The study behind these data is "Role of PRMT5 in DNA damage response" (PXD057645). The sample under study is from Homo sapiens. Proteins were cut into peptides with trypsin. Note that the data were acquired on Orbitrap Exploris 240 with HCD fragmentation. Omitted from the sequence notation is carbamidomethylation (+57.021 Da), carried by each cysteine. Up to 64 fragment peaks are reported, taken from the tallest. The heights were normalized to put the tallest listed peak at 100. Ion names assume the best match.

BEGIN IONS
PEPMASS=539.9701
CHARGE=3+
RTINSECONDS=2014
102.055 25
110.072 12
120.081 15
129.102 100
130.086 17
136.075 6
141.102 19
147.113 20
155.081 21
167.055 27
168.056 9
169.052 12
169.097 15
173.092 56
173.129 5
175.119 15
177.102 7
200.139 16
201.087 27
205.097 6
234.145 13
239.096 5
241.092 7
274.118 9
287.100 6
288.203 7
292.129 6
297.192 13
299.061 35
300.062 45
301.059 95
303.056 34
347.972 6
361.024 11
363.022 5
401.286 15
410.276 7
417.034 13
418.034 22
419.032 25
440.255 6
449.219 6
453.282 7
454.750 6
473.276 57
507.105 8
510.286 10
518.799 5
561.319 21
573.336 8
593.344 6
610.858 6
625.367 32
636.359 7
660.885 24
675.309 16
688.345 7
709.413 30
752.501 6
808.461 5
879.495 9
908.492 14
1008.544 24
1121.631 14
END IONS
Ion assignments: y1 147.113 | y2 234.145 | y7 808.461 | y8 879.495 | y8^2 440.255 | y9 1008.544 | y10 1121.631 | y10^2 561.319 | y11^2 625.367 | y12^2 660.885 | y13^2 709.413 | y13^3 473.276 | b2 201.087 | y1-18 129.102 | y1-17 130.086 | a2 173.092 | internal PAK 297.192 | internal PAKI 410.276 | immonium E 102.055 | immonium F 120.081
Proposed peptide: AEPAKIEAFRASLSK 99%
Mods: none | Elemental formula: C72H120N20O22 | Calculated monoisotopic mass: 1616.8886 Da | Precursor error: -0.1 ppm | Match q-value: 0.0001 | Neutral mass: 1616.888 Da | Order taken from the database: A1-E2, F9-L13